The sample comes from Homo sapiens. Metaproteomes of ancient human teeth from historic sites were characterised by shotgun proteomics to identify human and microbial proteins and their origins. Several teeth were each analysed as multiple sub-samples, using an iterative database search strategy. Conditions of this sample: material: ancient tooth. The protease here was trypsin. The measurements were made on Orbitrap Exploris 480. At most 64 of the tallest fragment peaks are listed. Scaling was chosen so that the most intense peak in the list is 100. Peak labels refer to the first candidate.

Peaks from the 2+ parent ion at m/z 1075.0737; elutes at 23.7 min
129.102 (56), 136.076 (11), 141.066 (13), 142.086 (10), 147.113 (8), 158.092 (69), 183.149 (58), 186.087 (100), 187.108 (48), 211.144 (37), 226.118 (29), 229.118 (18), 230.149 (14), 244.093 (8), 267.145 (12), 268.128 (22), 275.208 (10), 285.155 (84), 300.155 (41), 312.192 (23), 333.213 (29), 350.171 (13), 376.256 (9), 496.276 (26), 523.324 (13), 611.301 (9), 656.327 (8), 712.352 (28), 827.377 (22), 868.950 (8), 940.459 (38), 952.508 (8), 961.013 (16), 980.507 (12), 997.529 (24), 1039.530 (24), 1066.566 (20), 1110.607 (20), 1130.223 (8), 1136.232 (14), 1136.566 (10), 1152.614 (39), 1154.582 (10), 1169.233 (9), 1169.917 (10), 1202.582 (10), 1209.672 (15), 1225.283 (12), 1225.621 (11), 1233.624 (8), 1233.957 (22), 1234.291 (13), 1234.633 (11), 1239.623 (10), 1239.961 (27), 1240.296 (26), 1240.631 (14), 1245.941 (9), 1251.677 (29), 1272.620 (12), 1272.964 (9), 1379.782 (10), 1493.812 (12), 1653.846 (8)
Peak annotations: y1 at 147.113, y2 at 333.213, y3 at 496.276, y4 at 611.301, y5 at 712.352, y6 at 827.377, y7 at 940.459, y8 at 1039.530, y9 at 1152.614, y10 at 1251.677, y11 at 1379.782, y12 at 1493.812, y14^2+ at 868.950, y16^2+ at 961.013, b2 at 229.118, b3 at 300.155, b6 at 656.327, b9 at 997.529, b10 at 1110.607, b11 at 1209.672, b15 at 1653.846, y1-H2O at 129.102, y10-NH3 at 1234.633, y16-NH3^2+ at 952.508, b9-NH3 at 980.507, parent-NH3^2+ at 1066.566, immonium Y at 136.076
Suggested sequence: IDALNENKVLVLDTDYK[Carboxymethyl]K (prob. 75%)